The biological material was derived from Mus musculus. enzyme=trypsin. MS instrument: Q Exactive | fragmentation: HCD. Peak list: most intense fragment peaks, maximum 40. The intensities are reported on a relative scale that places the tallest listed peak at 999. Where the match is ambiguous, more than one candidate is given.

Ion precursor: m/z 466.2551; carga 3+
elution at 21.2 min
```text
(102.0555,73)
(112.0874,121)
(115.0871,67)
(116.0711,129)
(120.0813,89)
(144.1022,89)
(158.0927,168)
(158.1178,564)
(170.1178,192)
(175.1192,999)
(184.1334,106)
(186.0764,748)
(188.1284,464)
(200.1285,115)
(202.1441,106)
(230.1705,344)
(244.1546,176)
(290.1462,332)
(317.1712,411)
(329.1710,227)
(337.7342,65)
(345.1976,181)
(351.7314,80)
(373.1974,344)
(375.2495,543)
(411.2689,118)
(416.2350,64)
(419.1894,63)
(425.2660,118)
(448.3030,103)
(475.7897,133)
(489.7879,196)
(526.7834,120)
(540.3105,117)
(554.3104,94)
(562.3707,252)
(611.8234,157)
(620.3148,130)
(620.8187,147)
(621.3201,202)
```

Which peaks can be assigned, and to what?
175.1192: y1 +R
290.1462: y2 +D
419.1894: y3 +E
526.7834: y6(2+) +K[+229.1629]FE
345.1976: b1 +[+229.1629]-D
351.7314: b2(2+) +K[+229.1629]
425.2660: b3(2+) +F
489.7879: b4(2+) +E
554.3104: b5(2+) +E
611.8234: b6(2+) +D
158.0927: y1-NH3
102.0555: immonium E
112.0874: immonium R-NH3
120.0813: immonium F
230.1705: intact tag

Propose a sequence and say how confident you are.
  [+229.1629]-DK[+229.1629]FEEDR (99%)

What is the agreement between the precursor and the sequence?
+2.5 ppm, based on a calculated m/z of 466.2539.

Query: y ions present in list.
y1, y2, y3 and y6.

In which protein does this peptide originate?
Acetyl-CoA carboxylase 1 (Acaca, Q5SWU9), residues 1361 to 1367.

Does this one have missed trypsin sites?
1, on the C-terminal side of K2.